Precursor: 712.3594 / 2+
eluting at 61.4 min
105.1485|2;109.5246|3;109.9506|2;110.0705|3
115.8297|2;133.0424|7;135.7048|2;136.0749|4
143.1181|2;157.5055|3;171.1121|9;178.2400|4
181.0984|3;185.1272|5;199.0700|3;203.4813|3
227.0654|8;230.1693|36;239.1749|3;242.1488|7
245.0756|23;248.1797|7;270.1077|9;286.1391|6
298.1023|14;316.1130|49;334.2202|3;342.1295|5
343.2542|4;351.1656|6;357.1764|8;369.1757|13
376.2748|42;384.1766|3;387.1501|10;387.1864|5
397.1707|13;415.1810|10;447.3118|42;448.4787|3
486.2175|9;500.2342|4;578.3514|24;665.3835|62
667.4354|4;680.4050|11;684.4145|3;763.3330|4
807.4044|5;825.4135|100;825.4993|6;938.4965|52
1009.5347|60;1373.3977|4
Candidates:
  EDAVALC(+57.02)SMAK(+229.16), 0.99
PTMs: carbamidomethylation on C7 and a TMT 6/10/11-plex tag on K11
Elemental formula: C56[13C]4H103N14[15N]O20S2
Calculated mass: 1422.7050 Da
Mass error: -0.5 ppm
Matched intensity: 81%
Organism: Felis catus
Peak annotations: C(cam) immonium 133.0424, int. AV-28 143.1181, int. AV 171.1121, int. AL 185.1272, b2-18 227.0654, intact tag 230.1693, int. AVA 242.1488, b2 245.0756, int. DAV 286.1391, b3-18 298.1023, b3 316.1130, int. DAVA 357.1764, y1 376.2748, a4 387.1864, b4-18 397.1707, b4 415.1810, y2 447.3118, b5 486.2175, y3 578.3514, y4 665.3835, y5-18 807.4044, y5 825.4135, y6 938.4965, y7 1009.5347

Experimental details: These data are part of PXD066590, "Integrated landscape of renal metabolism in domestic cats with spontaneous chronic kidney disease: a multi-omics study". The origin of the sample is Felis catus. The sample: material: kidney cortex. enzyme=trypsin. These spectra were measured on Orbitrap Fusion Lumos.